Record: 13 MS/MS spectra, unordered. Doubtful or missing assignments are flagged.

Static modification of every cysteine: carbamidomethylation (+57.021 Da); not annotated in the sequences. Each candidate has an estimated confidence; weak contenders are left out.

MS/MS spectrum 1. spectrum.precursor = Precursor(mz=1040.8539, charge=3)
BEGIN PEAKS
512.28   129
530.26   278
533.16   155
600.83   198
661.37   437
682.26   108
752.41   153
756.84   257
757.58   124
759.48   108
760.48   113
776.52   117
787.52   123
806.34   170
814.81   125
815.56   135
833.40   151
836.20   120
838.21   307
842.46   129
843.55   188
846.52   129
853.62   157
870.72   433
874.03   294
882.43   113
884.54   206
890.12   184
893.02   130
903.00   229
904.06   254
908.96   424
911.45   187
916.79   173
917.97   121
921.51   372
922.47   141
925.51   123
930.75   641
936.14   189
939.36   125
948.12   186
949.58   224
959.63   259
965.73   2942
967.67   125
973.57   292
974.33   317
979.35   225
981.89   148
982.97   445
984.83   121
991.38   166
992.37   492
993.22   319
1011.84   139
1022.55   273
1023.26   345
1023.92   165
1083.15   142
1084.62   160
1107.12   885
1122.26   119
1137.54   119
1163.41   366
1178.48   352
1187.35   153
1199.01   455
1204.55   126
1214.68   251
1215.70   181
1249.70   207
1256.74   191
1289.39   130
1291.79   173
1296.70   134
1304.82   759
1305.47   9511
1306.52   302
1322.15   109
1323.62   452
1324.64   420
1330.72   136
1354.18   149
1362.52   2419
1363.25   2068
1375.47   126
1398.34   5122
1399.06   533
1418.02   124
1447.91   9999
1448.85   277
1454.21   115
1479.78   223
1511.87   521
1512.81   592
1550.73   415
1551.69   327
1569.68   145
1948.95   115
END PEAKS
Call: LIVADPDAILDSLTYEEKETGADGQEVTK
Match confidence: 0.99
Matched intensity: 60%
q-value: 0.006
Precursor neutral mass: 3119.540 Da
Order taken from the database: A8-I9, L10-S12, L13-D23, G24-K29
Peak identities:
661.37,y6
838.21,y23(3+)
908.96,y25(3+)
949.58,y17(2+)
965.73,y27(3+)
1107.12,y20(2+)
1199.01,y22(2+)
1305.47,y24(2+)
1362.52,y25(2+)
1398.34,y26(2+)
1447.91,y27(2+)

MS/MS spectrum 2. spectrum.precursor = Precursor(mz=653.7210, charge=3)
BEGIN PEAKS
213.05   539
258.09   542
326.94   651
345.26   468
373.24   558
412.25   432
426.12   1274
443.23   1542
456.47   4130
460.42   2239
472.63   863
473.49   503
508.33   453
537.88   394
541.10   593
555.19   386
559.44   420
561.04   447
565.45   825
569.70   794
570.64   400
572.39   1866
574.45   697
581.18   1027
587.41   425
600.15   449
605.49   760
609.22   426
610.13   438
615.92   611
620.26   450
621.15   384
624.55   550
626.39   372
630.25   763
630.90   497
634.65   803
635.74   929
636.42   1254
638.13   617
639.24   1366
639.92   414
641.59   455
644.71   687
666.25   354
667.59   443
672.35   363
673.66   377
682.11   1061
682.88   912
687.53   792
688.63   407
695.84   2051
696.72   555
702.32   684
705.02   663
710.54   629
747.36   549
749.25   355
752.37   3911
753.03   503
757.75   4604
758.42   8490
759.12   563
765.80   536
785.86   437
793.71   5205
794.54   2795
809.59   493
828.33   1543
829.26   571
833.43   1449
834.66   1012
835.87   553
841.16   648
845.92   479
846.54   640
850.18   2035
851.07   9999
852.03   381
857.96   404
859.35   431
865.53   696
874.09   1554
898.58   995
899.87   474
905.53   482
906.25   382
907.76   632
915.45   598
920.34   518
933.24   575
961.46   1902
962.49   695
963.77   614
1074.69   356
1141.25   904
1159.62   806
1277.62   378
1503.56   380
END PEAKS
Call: unassigned
Precursor neutral mass: 1958.141 Da

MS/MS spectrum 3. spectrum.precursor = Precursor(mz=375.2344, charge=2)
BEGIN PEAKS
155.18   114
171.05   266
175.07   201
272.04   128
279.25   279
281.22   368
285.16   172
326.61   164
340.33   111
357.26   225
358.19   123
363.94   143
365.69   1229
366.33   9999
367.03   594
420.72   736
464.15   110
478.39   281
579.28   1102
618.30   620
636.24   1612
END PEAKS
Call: IGTLFAK
Match confidence: 0.80
Runners-up: other (0.20)
Precursor neutral mass: 748.454 Da
Peak identities:
171.05,b2
281.22,y5-H2O(2+)
357.26,a4
366.33,prec-H2O(2+)
478.39,y4
579.28,y5
618.30,y6-H2O
636.24,y6

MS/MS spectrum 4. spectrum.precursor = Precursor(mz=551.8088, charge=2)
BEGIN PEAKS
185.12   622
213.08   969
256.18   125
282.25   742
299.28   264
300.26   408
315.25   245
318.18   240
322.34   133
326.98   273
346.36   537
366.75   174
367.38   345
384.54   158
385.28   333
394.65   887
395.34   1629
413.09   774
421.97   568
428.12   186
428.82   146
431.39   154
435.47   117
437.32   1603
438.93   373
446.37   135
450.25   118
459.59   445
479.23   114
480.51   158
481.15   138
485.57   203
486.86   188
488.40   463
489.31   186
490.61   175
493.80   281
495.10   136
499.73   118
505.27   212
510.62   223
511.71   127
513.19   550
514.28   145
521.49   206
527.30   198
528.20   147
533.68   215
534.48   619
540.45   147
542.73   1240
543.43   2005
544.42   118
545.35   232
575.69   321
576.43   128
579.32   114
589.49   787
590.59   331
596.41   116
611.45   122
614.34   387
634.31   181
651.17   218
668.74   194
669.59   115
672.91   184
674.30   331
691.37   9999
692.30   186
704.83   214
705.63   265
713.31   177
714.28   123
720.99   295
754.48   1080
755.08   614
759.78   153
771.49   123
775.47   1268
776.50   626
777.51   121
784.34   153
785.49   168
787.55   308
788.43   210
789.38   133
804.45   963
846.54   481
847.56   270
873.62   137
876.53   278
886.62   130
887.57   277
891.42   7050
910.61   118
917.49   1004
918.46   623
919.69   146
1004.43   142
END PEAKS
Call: LANITLSNEK
Match confidence: 0.65
Runners-up: ALAAWTGLGGGK with an M+1 precursor (0.05); other (0.30)
Precursor neutral mass: 1101.603 Da
Peak identities (best match):
185.12,b2
282.25,b3-NH3
299.28,b3
395.34,b4-NH3
542.73,prec-H2O(2+)
674.30,y6-NH3
691.37,y6
692.30,y6 isotope
804.45,y7

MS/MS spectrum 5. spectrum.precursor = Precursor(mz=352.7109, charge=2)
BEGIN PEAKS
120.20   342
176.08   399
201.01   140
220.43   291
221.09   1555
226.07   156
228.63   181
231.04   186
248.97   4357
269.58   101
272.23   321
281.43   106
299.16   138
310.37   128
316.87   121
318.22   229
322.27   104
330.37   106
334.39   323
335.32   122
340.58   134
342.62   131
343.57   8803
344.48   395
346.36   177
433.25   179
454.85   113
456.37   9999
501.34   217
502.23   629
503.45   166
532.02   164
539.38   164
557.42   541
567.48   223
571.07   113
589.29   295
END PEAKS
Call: unidentified
Precursor neutral mass: 703.407 Da

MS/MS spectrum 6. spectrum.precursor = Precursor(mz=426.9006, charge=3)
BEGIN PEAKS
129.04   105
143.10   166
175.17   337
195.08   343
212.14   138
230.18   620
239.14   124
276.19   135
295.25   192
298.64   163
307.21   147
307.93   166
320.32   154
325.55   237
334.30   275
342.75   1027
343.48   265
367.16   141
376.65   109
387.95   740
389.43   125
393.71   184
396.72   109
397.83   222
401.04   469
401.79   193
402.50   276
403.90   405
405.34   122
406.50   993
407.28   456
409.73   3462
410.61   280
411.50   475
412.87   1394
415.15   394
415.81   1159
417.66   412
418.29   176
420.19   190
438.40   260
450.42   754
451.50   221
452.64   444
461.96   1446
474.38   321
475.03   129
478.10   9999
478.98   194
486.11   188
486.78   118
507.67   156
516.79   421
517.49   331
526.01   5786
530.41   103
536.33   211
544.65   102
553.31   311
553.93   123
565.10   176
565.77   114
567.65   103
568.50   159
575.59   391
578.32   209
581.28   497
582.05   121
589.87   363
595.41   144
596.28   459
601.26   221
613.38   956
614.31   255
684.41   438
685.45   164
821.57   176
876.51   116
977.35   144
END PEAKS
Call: not identified
Precursor neutral mass: 1277.680 Da

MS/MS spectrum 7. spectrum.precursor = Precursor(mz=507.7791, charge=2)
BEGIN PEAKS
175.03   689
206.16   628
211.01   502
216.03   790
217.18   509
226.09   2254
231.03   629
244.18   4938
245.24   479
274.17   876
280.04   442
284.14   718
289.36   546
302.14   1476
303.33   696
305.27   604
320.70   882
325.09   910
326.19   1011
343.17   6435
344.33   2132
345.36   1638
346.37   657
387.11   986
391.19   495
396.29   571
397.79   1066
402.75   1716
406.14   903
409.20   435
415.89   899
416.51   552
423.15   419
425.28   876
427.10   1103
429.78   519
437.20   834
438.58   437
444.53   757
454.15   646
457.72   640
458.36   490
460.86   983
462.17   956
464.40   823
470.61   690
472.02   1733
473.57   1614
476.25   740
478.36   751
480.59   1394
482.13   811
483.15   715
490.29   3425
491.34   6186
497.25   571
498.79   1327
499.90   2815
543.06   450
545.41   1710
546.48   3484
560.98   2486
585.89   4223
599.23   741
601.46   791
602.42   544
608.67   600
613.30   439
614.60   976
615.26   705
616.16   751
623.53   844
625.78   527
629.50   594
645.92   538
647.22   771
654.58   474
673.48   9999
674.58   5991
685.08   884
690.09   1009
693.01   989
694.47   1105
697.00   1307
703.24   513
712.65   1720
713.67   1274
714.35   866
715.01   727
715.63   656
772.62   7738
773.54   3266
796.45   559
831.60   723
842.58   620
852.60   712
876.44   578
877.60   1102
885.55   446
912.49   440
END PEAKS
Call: no reliable match
Precursor neutral mass: 1013.544 Da

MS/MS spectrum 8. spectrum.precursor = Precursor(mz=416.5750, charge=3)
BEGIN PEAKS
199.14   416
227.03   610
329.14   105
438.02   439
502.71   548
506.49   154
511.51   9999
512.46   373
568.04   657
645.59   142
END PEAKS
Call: LLFTNLGGEKR
Match confidence: 0.80
Runners-up: other (0.20)
Precursor neutral mass: 1246.703 Da
Peak identities:
199.14,a2
227.03,b2
438.02,y8(2+)
511.51,y9(2+)
568.04,y10(2+)

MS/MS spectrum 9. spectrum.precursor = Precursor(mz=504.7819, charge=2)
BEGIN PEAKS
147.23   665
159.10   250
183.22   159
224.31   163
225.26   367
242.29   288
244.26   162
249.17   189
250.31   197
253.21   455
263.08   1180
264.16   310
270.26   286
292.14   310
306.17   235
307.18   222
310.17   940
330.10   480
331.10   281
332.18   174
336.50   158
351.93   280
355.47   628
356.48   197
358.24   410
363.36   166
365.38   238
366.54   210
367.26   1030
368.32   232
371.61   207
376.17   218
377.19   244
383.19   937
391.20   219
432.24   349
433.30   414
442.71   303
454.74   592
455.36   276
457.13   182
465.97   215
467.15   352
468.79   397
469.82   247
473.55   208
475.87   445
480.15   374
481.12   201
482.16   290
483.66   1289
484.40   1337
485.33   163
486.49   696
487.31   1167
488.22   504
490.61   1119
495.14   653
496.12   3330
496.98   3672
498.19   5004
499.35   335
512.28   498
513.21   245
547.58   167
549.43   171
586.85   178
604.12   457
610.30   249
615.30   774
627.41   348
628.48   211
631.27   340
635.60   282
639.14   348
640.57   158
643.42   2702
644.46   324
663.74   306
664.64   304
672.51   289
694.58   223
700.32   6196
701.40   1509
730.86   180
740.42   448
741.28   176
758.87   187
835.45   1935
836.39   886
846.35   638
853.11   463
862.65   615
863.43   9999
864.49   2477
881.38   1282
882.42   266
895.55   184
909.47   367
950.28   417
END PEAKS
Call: no reliable match
Precursor neutral mass: 1007.549 Da

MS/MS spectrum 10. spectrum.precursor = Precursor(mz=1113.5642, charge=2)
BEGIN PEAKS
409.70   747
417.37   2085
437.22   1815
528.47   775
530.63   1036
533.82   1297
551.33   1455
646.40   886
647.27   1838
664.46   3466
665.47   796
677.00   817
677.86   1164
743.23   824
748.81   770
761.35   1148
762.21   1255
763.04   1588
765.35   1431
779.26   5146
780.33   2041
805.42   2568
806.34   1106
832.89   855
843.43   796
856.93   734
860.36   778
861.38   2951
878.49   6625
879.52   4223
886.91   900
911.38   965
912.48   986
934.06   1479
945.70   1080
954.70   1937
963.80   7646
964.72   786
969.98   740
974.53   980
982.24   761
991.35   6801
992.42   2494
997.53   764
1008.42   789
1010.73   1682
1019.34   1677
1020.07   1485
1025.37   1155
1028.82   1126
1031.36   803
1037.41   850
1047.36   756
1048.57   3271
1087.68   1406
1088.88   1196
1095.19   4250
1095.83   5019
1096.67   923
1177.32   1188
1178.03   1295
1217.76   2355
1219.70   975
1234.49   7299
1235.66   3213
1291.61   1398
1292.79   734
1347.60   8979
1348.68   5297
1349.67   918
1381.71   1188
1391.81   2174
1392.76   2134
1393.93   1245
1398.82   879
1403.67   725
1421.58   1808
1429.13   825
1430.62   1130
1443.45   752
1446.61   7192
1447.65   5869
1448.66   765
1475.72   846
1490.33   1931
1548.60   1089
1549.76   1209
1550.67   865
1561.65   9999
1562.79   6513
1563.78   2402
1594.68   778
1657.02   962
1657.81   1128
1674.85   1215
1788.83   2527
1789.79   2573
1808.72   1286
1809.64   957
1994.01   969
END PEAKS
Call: not identified
Precursor neutral mass: 2225.114 Da

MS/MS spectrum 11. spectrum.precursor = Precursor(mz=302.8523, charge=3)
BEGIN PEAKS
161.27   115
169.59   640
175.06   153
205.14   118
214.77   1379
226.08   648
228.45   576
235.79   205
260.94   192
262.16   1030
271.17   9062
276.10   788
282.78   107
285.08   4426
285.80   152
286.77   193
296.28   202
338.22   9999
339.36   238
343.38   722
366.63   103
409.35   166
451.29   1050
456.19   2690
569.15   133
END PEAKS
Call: ARDLLYR
Match confidence: 0.80
Runners-up: other (0.20)
Precursor neutral mass: 905.535 Da
Peak identities:
169.59,y2(2+)
226.08,y3(2+)
276.10,b5-H2O(2+)
285.08,b5(2+)
338.22,y2
343.38,b3
451.29,y3
456.19,b4

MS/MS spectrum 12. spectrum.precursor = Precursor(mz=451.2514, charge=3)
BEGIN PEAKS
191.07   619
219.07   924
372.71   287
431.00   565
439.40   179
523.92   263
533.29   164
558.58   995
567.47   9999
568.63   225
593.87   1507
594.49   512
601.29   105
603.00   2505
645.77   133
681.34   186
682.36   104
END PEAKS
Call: FASLRDEWSLK
Match confidence: 0.90
Matched intensity: 88%
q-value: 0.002
Precursor neutral mass: 1350.732 Da
Order taken from the database: L4-E7, W8-K11
Peak identities:
191.07,a2
219.07,b2
523.92,y8(2+)
533.29,y4
558.58,y9-H2O(2+)
567.47,y9(2+)
593.87,y10-H2O(2+)
603.00,y10(2+)

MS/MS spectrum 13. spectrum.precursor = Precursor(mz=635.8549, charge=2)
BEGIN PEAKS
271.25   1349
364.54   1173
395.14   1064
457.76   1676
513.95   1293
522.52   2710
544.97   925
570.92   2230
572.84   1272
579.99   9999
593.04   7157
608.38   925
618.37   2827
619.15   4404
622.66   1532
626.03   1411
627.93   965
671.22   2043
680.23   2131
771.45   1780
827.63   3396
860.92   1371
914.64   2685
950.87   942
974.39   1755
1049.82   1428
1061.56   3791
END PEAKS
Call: no reliable match
Precursor neutral mass: 1269.695 Da

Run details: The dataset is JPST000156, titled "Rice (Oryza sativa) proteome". Source species: Oryza sativa. Shotgun proteogenomics of undifferentiated cultured rice cells to build a proteome database that maps peptides to the rice genome and finds novel gene features. Tryptic digests were analysed unfractionated or after strong cation exchange or isoelectric focusing fractionation. Tryptic digests of cultured rice cell proteins, optionally fractionated by SCX or IEF; nanoLC-MS/MS on an LTQ Orbitrap hybrid ion trap-orbitrap. For digestion, trypsin was used. The mass spectrometer used for acquisition was LTQ Orbitrap. Fragment tolerance: 0.5 m/z.